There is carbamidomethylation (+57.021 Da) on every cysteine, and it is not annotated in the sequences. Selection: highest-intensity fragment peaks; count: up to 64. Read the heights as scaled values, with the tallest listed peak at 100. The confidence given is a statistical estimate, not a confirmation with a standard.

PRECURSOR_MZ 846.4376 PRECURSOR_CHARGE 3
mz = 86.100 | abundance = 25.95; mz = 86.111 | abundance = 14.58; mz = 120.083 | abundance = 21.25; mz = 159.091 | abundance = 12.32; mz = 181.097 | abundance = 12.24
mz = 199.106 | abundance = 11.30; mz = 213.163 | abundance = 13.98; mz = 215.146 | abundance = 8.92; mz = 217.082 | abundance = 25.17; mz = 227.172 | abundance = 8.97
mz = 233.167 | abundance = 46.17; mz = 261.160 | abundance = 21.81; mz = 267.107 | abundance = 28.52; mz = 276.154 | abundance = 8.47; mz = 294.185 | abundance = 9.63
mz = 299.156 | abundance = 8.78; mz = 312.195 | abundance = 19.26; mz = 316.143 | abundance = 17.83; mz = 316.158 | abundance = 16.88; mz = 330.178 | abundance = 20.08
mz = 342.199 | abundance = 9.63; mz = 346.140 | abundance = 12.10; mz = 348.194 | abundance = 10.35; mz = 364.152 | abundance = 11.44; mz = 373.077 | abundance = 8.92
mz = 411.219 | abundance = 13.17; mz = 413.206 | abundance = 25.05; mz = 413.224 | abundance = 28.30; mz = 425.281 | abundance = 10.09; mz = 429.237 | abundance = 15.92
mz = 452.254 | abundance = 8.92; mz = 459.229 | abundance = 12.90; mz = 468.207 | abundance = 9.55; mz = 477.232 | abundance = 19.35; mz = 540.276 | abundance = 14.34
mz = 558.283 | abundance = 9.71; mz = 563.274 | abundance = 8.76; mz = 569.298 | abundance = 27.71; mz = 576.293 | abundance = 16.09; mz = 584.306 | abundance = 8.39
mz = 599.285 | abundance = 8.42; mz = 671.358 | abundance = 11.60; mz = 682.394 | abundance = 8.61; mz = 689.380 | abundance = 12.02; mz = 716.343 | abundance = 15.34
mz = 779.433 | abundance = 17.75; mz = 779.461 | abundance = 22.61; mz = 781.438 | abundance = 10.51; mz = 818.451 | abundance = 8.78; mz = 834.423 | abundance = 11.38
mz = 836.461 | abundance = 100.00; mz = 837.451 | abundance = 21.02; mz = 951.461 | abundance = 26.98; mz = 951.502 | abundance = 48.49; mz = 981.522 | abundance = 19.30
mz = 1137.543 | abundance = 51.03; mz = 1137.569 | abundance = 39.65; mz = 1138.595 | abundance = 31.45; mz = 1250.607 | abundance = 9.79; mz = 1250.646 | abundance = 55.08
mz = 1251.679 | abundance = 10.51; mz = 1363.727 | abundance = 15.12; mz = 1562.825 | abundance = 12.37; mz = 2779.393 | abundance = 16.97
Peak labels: 836.461 (y8), 1250.646 (y11), 951.502 (y9), 233.167 (a2), 1137.569 (y10), 267.107 (int HE), 569.298 (y5), 217.082 (int SE), 261.160 (b2), 120.083 (immonium F), 330.178 (b3-18), 477.232 (b4), 981.522 (y18^2), 779.433 (y7), 576.293 (b5), 429.237 (int SEVI), 1363.727 (y12), 459.229 (b4-18), 159.091 (immonium W), 181.097 (int PT-18), 346.140 (int FSE-18), 689.380 (b6), 364.152 (int FSE), 199.106 (int PT), 781.438 (y14^2), 348.194 (b3), 558.283 (b5-18), 342.199 (int EVI), 818.451 (y8-18), 682.394 (y6), 276.154 (y2)
Top hit: LFSEVIESAPTILWN(deam)GPLGVHEK
Certainty: 50%
Alternatives: LFSEVIESAPTIIWN(deam)GPLGVHEK [50%]
I/L variants: identical fragment masses.
Neutral mass: 2536.291 Da

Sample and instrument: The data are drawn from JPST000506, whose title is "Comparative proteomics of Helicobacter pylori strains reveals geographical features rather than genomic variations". Recorded for this sample: organism: Helicobacter pylori. Digestion protease: trypsin.